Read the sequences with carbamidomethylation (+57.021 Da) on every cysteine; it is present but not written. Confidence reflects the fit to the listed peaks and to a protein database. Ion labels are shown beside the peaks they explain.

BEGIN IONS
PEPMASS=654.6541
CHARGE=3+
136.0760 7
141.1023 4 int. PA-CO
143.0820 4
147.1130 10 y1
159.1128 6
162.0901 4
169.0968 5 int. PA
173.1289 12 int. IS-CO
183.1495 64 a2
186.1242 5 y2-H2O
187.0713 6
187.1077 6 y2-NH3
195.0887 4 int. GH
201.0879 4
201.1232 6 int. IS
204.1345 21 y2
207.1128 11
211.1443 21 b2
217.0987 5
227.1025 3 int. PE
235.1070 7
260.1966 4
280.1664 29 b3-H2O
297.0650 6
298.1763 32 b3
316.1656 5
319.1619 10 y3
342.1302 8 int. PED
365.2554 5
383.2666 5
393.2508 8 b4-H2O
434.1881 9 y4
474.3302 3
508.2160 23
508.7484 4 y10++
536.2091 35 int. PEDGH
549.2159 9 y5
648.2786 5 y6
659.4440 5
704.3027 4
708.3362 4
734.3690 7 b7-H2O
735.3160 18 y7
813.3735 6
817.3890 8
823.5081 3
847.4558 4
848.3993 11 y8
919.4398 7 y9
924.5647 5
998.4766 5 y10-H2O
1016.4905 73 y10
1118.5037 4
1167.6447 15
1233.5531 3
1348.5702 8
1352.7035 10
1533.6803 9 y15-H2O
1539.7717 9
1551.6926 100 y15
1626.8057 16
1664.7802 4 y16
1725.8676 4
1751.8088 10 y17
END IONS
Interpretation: PISIPEDGHPALSVDDDGK
Posterior probability: 0.99
Next best: none in contention
Formula: C84H132N22O32; Precursor mass error: +1.4 ppm; Protein: Eukaryotic translation initiation factor 3 subunit B (PRT1, A0A2J8DTU9); Residues: 259-277; Organism: Verticillium dahliae; Precursor neutral mass: 1960.940 Da

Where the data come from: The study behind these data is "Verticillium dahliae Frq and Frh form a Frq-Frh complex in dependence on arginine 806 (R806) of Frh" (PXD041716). The sample under study is from Verticillium dahliae JR2. Digest: trypsin. Analysis was carried out on Q Exactive HF. Where isotope peaks gave a fragment's charge, it was converted to its singly charged m/z.